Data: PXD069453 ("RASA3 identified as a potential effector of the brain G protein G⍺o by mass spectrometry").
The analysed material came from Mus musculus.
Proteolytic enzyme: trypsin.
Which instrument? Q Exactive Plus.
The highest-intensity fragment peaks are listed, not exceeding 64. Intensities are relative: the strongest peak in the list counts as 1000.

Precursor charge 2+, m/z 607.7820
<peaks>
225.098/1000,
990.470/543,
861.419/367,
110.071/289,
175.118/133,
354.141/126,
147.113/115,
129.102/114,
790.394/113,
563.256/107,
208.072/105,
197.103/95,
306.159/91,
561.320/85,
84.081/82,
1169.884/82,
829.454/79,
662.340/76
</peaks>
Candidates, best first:
1) SHEAQVQEMR: firm
Mods: none; Error: -1.3 ppm; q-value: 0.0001; Protein: Myosin-11 (Myh11, O08638); Species: Mus musculus; Stretches of unproven order: S1-H2, Q7-E8
Peaks accounted for:
<peaks>
225.098/1000 = b2+,
990.470/543 = y8+,
861.419/367 = y7+,
110.071/289 = imm. H,
175.118/133 = y1+,
354.141/126 = b3+,
147.113/115 = n/a,
129.102/114 = n/a,
790.394/113 = y6+,
563.256/107 = y4+,
208.072/105 = n/a,
197.103/95 = a2+,
306.159/91 = y2+,
561.320/85 = n/a,
84.081/82 = n/a,
1169.884/82 = n/a,
829.454/79 = n/a,
662.340/76 = y5+
</peaks>